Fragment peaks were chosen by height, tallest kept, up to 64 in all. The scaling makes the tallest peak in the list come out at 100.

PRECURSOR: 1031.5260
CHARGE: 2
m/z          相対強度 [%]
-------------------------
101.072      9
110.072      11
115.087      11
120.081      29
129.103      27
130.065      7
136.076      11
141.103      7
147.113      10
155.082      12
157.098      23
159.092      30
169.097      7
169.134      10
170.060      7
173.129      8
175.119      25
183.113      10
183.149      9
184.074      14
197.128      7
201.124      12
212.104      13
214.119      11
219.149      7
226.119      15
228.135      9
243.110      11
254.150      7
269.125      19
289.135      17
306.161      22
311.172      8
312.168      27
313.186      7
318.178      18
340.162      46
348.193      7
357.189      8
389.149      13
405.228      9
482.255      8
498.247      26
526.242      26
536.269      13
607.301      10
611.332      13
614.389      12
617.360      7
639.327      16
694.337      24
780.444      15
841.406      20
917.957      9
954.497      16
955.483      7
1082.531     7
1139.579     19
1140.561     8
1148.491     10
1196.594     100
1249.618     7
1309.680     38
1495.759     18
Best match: GVAPGGGAWLGGQLFSAMVMR
How sure: near certain, 99%
Calculated monoisotopic mass: 2061.0288 Da; Backbone bonds with an ion: 14 of 20; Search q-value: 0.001; Source protein: Thiamine thiazole synthase (NCU06110, Q1K6I4); Measured neutral mass: 2061.037 Da; Termini: one end was not made by the enzyme; Order taken from the database: G1-V2, P4-A8, G12-Q13
Fragment annotation:
  101.072 imm(Q)
  120.081 imm(F)
  129.103 a2
  141.103 int. AP-CO
  155.082 int. PG
  157.098 b2
  159.092 imm(W)
  169.097 int. AP
  175.119 y1
  212.104 int. PGG
  226.119 int. APG
  228.135 b3
  243.110 int. GGQ
  269.125 int. PGGG
  289.135 y2-NH3
  306.161 y2
  340.162 int. PGGGA
  348.193 int. LFS
  405.228 y3
  526.242 int. PGGGAW
  536.269 y4
  607.301 y5
  694.337 y6
  841.406 y7
  917.957 y18++
  954.497 y8
  1139.579 y10
  1196.594 y11
  1309.680 y12
  1495.759 y13

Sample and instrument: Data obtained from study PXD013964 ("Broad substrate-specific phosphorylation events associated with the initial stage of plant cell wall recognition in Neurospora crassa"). The sample was prepared from Neurospora crassa. Recorded for this sample: strain: FGSC 2489; genotype: wild type; medium: Vogel's salts, pre-grown on 2% sucrose; treatment: cellobiose; dose: 0.5%; time: 2 minute. Proteins were digested with trypsin. The experiment used Q Exactive as its mass spectrometer.